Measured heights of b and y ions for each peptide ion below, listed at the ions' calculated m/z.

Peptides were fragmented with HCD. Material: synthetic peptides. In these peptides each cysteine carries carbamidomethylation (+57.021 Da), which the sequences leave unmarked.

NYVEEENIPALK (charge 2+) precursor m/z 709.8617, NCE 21
<mz>428.2867</mz><i>100</i> y4,
<mz>278.1135</mz><i>88</i> b2,
<mz>377.1819</mz><i>81</i> b3,
<mz>1042.5415</mz><i>73</i> y9,
<mz>1141.6100</mz><i>55</i> y10,
<mz>991.4367</mz><i>28</i> b8,
<mz>913.4989</mz><i>25</i> y8,
<mz>147.1128</mz><i>20</i> y1,
<mz>784.4564</mz><i>18</i> y7,
<mz>506.2245</mz><i>16</i> b4,
<mz>571.3086</mz><i>15</i> y10++,
<mz>655.4138</mz><i>13</i> y6,
<mz>652.8403</mz><i>10</i> y11++,
<mz>878.3527</mz><i>8</i> b7,
<mz>260.1969</mz><i>7</i> y2,
<mz>541.3708</mz><i>5</i> y5,
<mz>331.2340</mz><i>4</i> y3

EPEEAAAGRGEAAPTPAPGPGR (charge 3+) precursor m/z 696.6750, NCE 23
<mz>425.2325</mz><i>100</i> y9++,
<mz>651.3573</mz><i>90</i> y7,
<mz>849.4577</mz><i>82</i> y9,
<mz>326.1823</mz><i>52</i> y7++,
<mz>766.9000</mz><i>41</i> y17++,
<mz>483.2674</mz><i>33</i> y5,
<mz>731.3815</mz><i>30</i> y16++,
<mz>802.4186</mz><i>28</i> y18++,
<mz>695.8629</mz><i>22</i> y15++,
<mz>620.2836</mz><i>20</i> b13++,
<mz>1239.5601</mz><i>12</i> b13,
<mz>460.7511</mz><i>12</i> y10++,
<mz>752.4050</mz><i>11</i> y8,
<mz>242.1373</mz><i>10</i> y5++,
<mz>719.3339</mz><i>9</i> b15++,
<mz>866.9399</mz><i>9</i> y19++,
<mz>931.4612</mz><i>9</i> y20++,
<mz>920.4948</mz><i>6</i> y10,
<mz>584.7651</mz><i>4</i> b12++,
<mz>554.3045</mz><i>4</i> y6,
<mz>991.5320</mz><i>3</i> y11,
<mz>496.2696</mz><i>2</i> y11++,
<mz>227.1026</mz><i>2</i> b2,
<mz>556.2249</mz><i>2</i> b5,
<mz>1437.6605</mz><i>2</i> b15,
<mz>698.2991</mz><i>2</i> b7,
<mz>627.2620</mz><i>2</i> b6,
<mz>1168.5229</mz><i>2</i> b12,
<mz>376.7061</mz><i>2</i> y8++,
<mz>356.1452</mz><i>2</i> b3,
<mz>668.8101</mz><i>1</i> b14++,
<mz>386.2146</mz><i>1</i> y4,
<mz>667.3522</mz><i>1</i> y14++,
<mz>485.1878</mz><i>1</i> b4,
<mz>549.2465</mz><i>1</i> b11++,
<mz>175.1190</mz><i>1</i> y1,
<mz>329.1932</mz><i>1</i> y3,
<mz>1097.4858</mz><i>1</i> b11

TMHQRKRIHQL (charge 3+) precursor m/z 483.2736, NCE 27
<mz>594.8302</mz><i>100</i> b9++,
<mz>608.3627</mz><i>83</i> y9++,
<mz>658.8595</mz><i>26</i> b10++,
<mz>673.8829</mz><i>15</i> y10++,
<mz>260.1605</mz><i>9</i> y2,
<mz>397.2194</mz><i>9</i> y3,
<mz>132.1019</mz><i>6</i> y1

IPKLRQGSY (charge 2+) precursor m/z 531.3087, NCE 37
<mz>474.7667</mz><i>100</i> y8++,
<mz>723.3784</mz><i>73</i> y6,
<mz>851.4734</mz><i>72</i> y7,
<mz>948.5261</mz><i>57</i> y8,
<mz>426.2403</mz><i>18</i> y7++,
<mz>610.2944</mz><i>15</i> y5,
<mz>182.0812</mz><i>12</i> y1,
<mz>339.2391</mz><i>4</i> b3,
<mz>269.1132</mz><i>4</i> y2,
<mz>211.1441</mz><i>4</i> b2,
<mz>454.1932</mz><i>1</i> y4,
<mz>452.3231</mz><i>1</i> b4

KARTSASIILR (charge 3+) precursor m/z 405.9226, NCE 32
<mz>544.3328</mz><i>100</i> y10++,
<mz>401.2871</mz><i>93</i> y3,
<mz>288.2030</mz><i>33</i> y2,
<mz>601.4032</mz><i>33</i> y5,
<mz>175.1190</mz><i>32</i> y1,
<mz>514.3712</mz><i>29</i> y4,
<mz>702.3893</mz><i>12</i> b7,
<mz>508.8142</mz><i>8</i> y9++,
<mz>615.3573</mz><i>6</i> b6,
<mz>672.4403</mz><i>6</i> y6,
<mz>860.5200</mz><i>5</i> y8,
<mz>815.4734</mz><i>5</i> b8,
<mz>351.6983</mz><i>4</i> b7++,
<mz>759.4723</mz><i>3</i> y7,
<mz>308.1823</mz><i>3</i> b6++,
<mz>201.1472</mz><i>3</i> y3++,
<mz>408.2403</mz><i>2</i> b8++,
<mz>257.6892</mz><i>2</i> y4++,
<mz>272.6637</mz><i>2</i> b5++,
<mz>301.2052</mz><i>1</i> y5++,
<mz>457.2881</mz><i>1</i> b4,
<mz>356.2405</mz><i>1</i> b3,
<mz>928.5574</mz><i>1</i> b9,
<mz>178.6239</mz><i>1</i> b3++,
<mz>229.1477</mz><i>1</i> b4++